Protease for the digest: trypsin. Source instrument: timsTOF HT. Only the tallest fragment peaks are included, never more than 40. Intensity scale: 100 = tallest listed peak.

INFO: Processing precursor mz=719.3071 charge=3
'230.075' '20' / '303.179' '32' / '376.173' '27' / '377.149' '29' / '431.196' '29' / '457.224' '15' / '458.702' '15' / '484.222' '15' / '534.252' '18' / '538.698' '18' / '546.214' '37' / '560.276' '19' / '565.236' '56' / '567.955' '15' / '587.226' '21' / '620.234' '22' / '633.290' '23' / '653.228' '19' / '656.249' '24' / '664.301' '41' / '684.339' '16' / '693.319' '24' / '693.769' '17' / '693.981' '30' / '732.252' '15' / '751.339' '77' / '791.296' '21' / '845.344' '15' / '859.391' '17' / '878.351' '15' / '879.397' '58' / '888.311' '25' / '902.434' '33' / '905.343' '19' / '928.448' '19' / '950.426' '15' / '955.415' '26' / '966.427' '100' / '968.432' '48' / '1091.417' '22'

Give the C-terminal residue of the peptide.
The residue is arginine (R).

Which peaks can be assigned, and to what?
y2 (303.179); y4 (565.236); y5 (664.301); y6 (751.339); y6^2 (376.173); y7 (879.397); y8 (966.427); b2 (230.075); b3 (377.149); b5 (620.234); b7 (791.296); b8 (905.343); b9 (1091.417); y7-18^2 (431.196); y8-64 (902.434); y16-17^2 (955.415); b8-17 (888.311)

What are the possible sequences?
{"DNFQDNGNWVSQSVM[+15.9949]DQR": "99%"}

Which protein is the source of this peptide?
Beta-xylanase (Cthe_0912, A3DDW7), residues 291 to 308.

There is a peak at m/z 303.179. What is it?
The peak at m/z 303.179 is y2: the last 2 residues (QR), charge 1+.

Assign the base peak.
The peak at m/z 966.427 comes from y8, that is, the last 8 residues (SQSVMDQR), charge 1+.

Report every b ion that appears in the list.
b2, b3, b5, b7, b8 and b9.